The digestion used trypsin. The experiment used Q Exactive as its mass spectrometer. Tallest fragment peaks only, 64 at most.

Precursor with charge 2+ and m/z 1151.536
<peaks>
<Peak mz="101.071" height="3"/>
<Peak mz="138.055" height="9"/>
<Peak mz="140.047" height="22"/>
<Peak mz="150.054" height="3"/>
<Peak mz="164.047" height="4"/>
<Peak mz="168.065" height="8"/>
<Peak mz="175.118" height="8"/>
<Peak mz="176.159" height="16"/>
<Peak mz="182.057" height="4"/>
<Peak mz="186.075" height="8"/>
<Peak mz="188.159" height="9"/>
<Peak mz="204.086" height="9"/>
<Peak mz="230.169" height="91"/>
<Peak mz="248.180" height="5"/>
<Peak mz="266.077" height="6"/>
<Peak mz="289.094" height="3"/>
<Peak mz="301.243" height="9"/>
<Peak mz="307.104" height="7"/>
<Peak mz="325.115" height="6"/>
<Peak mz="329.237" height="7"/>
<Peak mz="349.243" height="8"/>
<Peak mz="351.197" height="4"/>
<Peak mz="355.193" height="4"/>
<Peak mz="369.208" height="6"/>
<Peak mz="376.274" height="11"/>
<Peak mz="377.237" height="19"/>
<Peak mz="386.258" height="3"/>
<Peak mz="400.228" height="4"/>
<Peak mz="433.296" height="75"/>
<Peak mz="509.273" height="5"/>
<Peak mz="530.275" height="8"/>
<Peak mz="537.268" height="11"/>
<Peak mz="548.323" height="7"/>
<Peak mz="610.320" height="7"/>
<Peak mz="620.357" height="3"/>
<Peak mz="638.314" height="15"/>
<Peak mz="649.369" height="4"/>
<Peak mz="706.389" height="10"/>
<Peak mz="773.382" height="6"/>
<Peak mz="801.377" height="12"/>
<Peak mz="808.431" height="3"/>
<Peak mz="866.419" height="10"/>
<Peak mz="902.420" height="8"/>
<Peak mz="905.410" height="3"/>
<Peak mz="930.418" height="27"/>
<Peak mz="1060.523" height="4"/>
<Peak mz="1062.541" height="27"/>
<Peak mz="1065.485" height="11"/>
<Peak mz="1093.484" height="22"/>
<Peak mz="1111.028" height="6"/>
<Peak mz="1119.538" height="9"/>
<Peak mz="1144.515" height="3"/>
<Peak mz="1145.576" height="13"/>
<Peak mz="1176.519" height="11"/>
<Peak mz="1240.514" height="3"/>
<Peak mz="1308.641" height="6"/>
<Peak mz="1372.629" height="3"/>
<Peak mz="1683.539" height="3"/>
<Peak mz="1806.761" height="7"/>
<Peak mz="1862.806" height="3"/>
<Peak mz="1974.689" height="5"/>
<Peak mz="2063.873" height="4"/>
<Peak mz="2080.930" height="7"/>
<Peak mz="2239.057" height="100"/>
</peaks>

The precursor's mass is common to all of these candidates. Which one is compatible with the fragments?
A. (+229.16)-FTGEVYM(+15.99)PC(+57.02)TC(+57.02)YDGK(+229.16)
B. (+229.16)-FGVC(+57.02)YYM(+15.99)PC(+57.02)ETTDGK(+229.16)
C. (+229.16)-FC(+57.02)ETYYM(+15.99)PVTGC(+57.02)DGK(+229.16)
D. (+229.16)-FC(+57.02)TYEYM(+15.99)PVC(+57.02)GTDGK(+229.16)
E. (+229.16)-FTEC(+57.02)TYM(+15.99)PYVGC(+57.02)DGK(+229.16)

D: (+229.16)-FC(+57.02)TYEYM(+15.99)PVC(+57.02)GTDGK(+229.16).

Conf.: 99%
Peak labels: 230.169 whole tag; 349.243 a1; 376.274 y1; 377.237 b1; 433.296 y2; 509.273 a2; 537.268 b2; 548.323 y3; 610.320 a3; 638.314 b3; 649.369 y4; 706.389 y5; 773.382 a4; 801.377 b4; 866.419 y6; 902.420 a5; 930.418 b5; 1062.541 y8; 1065.485 a6; 1093.484 b6; 1145.576 y9-CH4SO; 1176.519 b7-CH4SO; 1240.514 b7; 1308.641 y10-CH4SO; 1372.629 y10